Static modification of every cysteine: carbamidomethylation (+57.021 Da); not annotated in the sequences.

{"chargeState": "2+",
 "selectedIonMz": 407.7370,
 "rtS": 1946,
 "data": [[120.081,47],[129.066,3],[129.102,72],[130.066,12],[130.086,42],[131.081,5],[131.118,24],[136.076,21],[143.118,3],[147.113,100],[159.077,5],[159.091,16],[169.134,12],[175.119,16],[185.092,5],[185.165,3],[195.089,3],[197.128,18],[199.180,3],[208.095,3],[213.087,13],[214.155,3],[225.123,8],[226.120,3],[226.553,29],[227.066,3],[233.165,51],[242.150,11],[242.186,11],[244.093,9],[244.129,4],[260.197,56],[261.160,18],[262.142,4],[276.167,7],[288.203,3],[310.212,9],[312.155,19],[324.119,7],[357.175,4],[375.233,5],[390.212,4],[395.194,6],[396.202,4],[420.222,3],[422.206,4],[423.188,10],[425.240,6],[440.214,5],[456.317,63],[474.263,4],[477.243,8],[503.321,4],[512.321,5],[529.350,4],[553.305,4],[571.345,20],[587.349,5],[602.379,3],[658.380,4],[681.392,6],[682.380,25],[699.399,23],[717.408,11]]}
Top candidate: PDVLKDK, 0.50 / PDVIKDK, 0.50
Neutral mass: 813.459 Da
Interpreted peaks (first sequence): 129.10 y(1)-H2O; 130.09 y(1)-NH3; 147.11 y(1); 185.09 a(2); 213.09 b(2); 244.13 y(2)-H2O; 262.14 y(2); 312.16 b(3); 425.24 b(4); 503.32 y(4); 602.38 y(5); 699.40 y(6)-H2O; 717.41 y(6)

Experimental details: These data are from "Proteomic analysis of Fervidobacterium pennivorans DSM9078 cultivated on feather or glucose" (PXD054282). Taxon: Fervidobacterium pennivorans DSM 9078. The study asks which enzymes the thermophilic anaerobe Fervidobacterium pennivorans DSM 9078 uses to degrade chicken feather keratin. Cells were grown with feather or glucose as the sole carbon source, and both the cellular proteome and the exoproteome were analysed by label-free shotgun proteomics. Sample details: strain: DSM 9078; genome: CP003260. Proteolytic enzyme: trypsin. The instrument used was Orbitrap Exploris 480.